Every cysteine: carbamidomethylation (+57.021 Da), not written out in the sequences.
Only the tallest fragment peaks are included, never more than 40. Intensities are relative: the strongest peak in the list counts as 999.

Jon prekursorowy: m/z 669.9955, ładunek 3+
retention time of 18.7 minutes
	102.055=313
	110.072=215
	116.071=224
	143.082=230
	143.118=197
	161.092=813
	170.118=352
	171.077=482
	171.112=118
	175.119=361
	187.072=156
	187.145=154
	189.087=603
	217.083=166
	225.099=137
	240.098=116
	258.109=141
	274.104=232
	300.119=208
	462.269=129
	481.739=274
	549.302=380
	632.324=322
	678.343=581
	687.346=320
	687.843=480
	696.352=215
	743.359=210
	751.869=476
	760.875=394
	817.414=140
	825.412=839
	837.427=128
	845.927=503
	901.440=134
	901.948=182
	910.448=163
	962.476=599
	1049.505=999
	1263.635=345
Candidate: TSEGLEQK[hydroxyisobutyryl]SHFESSTVR 90%
PTMs: hydroxyisobutyrylation on K8
Chemical formula: C84H134N24O33
Theoretical neutral mass: 2006.9545 Da
Precursor mass error: +5.1 ppm
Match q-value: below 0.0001
From protein: Band 4.1-like protein 3 (Epb41l3, Q9WV92)
Taxon: Mus musculus
Neutral mass: 2006.965 Da
Peak annotations:
102.055	E immonium
110.072	H immonium
143.118	int GL-CO
161.092	a2
171.077	b2-H2O
171.112	int GL
175.119	y1
187.072	int EG
189.087	b2
217.083	int SE
225.099	int SH
240.098	int EQ-H2O
258.109	int EQ
274.104	int SEG
300.119	b3-H2O
462.269	y4
481.739	y8²⁺
549.302	y5
632.324	y10²⁺
678.343	y6
687.346	y11-H2O²⁺
687.843	y11-NH3²⁺
696.352	y11²⁺
751.869	y12-H2O²⁺
760.875	y12²⁺
817.414	y13²⁺
825.412	y7
845.927	y14²⁺
901.440	y15-H2O²⁺
901.948	y15-H2O²⁺ 13C
910.448	y15²⁺
962.476	y8
1049.505	y9
1263.635	y10

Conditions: Organism: Mus musculus. The protease here was trypsin. Note that the data were acquired on Q Exactive Plus with HCD fragmentation.